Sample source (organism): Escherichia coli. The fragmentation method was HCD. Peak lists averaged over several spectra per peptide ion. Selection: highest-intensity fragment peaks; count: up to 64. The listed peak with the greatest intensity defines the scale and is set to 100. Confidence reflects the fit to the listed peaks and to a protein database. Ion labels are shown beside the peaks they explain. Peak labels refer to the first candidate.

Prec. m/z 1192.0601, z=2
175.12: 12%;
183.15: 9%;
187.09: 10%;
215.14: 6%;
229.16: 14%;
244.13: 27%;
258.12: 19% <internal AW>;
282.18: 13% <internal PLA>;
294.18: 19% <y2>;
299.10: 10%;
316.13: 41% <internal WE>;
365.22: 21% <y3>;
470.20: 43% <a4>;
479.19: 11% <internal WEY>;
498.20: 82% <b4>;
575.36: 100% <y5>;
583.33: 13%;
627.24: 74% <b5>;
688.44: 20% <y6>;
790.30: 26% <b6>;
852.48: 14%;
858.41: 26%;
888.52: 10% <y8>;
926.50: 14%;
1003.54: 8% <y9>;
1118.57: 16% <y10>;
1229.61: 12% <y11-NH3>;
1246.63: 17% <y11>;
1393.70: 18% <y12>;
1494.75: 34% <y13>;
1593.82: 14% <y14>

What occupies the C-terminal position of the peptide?
K, lysine.

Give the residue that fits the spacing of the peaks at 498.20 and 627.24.
Observed 129.04, residue mass 129.04, matched to glutamate (E).

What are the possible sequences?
{"Q(pyro)EAWEYVTFQDDAELPLAFK": 0.99}

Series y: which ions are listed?
y2, y3, y5, y6, y8, y9, y10, y11, y12, y13 and y14.

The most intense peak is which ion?
m/z 575.36 is y5: the last 5 residues (PLAFK), charge 1+.

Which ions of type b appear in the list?
b4, b5 and b6.

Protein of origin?
UDP-3-O-acyl-N-acetylglucosamine deacetylase (lpxC, P0A725), residues 279 to 298.